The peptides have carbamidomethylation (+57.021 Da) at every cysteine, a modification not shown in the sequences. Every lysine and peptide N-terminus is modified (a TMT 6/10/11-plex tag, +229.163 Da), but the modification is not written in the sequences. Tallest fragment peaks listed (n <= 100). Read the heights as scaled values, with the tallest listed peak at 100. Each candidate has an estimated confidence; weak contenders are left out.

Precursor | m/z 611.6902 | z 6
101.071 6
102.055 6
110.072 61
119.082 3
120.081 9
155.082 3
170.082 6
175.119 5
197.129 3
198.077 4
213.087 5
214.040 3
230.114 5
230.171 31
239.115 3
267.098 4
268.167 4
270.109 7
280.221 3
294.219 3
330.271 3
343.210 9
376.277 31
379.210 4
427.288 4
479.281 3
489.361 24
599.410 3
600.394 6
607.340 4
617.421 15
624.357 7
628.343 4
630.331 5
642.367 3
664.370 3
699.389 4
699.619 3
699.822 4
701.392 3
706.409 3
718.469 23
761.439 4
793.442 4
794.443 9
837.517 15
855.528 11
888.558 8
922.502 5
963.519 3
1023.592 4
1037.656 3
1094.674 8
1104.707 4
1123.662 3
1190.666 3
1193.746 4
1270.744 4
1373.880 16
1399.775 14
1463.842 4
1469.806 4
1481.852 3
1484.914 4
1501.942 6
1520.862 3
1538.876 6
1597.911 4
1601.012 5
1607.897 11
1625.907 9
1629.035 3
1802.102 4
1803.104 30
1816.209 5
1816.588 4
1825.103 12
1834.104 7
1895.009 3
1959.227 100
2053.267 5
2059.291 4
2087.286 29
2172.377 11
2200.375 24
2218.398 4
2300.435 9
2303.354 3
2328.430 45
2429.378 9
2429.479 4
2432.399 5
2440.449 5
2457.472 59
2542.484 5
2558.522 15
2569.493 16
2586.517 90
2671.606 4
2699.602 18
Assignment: KALHEGVGSGSGSPDGAVVQGLVEKLEK
Match confidence: strong
Other candidates: KALHEGVGSGSGSPDGAVVQGLVEKELK, very weak
The peaks leave doubt about the order of one residue pair.
Modifications: only the fixed ones; Molecular formula: C150[13C]16H278N38[15N]4O49; Precursor mass error: +0.1 ppm; Share of listed intensity explained: 23%; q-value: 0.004; Source protein: Laminin subunit gamma-2 (LAMC2, Q13753); Protein positions: 795-822; Precursor neutral mass: 3664.098 Da
Ions assigned, assuming the first:
* 376.277 = y1
* 1104.707 = y5
* 1373.880 = y8
* 1501.942 = y9
* 1601.012 = y10
* 294.219 = b1^2
* 1037.656 = b5
* 1094.674 = b6
* 1193.746 = b7
* 1481.852 = b11
* 1538.876 = b12
* 1625.907 = b13
* 1895.009 = b16
* 600.394 = y3-H2O
* 1484.914 = y9-NH3
* 1463.842 = b11-H2O
* 1520.862 = b12-H2O
* 1607.897 = b13-H2O
* 1597.911 = a13
* 101.071 = immonium Q
* 102.055 = immonium E
* 110.072 = immonium H
* 230.171 = cleaved tag

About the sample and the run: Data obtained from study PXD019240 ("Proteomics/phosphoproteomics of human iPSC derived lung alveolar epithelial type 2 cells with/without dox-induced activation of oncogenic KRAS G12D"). Sample species: Homo sapiens. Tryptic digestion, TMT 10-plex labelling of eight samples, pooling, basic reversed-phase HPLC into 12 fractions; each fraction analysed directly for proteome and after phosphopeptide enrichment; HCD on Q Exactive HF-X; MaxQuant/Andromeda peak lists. Experimental condition: strain: iPSC line with NKX2-1 GFP and SFTPC tdTomato reporters; material: iPSC-derived alveolar epithelial type 2 cells; genotype: doxycycline-inducible KRAS G12D in AAVS1; extract: whole proteome; tmt mix: doxycycline vs vehicle. The peptides come from proteins digested with trypsin. Mass spectrometer: Q Exactive HF-X. Peaks come from MaxQuant's processed lists, in which most multiply charged fragments are given as 1+.